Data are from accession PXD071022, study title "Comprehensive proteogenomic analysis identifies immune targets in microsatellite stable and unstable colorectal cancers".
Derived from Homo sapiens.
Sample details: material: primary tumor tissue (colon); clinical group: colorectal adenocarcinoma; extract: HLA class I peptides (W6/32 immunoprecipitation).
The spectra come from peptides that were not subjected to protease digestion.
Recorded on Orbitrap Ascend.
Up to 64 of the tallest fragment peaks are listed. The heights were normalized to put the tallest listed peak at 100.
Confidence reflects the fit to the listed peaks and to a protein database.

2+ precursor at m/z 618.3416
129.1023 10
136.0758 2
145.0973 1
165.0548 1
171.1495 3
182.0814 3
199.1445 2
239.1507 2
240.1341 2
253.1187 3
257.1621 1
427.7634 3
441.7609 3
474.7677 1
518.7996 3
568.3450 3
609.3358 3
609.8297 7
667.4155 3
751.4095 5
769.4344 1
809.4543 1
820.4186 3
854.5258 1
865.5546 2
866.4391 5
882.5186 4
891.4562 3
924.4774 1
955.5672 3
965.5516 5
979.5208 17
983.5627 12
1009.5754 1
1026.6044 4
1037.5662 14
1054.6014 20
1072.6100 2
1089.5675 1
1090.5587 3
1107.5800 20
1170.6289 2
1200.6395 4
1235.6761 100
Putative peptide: KQIDRQLTAY
Probability: 99%
Not ruled out: none
Modifications: none
Calculated mass: 1234.6670 Da
Mass error: +1.3 ppm
Explained intensity: 84%
Backbone bonds with an ion: 8 of 9
Measured neutral mass: 1234.669 Da
Order taken from the database: R5-Q6
Ions assigned:
129.1023 10 ?
136.0758 2 imm(Y)
145.0973 1 ?
165.0548 1 ?
171.1495 3 ?
182.0814 3 y1
199.1445 2 ?
239.1507 2 b2-H2O
240.1341 2 b2-NH3
253.1187 3 y2
257.1621 1 b2
427.7634 3 ?
441.7609 3 b7++
474.7677 1 ?
518.7996 3 b9-H2O++
568.3450 3 ?
609.3358 3 p-H2O++
609.8297 7 p-NH3++
667.4155 3 ?
751.4095 5 y6
769.4344 1 b6
809.4543 1 ?
820.4186 3 ?
854.5258 1 a7
865.5546 2 ?
866.4391 5 y7
882.5186 4 b7
891.4562 3 ?
924.4774 1 ?
955.5672 3 a8
965.5516 5 b8-H2O
979.5208 17 y8
983.5627 12 b8
1009.5754 1 ?
1026.6044 4 a9
1037.5662 14 b9-NH3
1054.6014 20 b9
1072.6100 2 ?
1089.5675 1 y9-H2O
1090.5587 3 y9-NH3
1107.5800 20 y9
1170.6289 2 ?
1200.6395 4 ?
1235.6761 100 p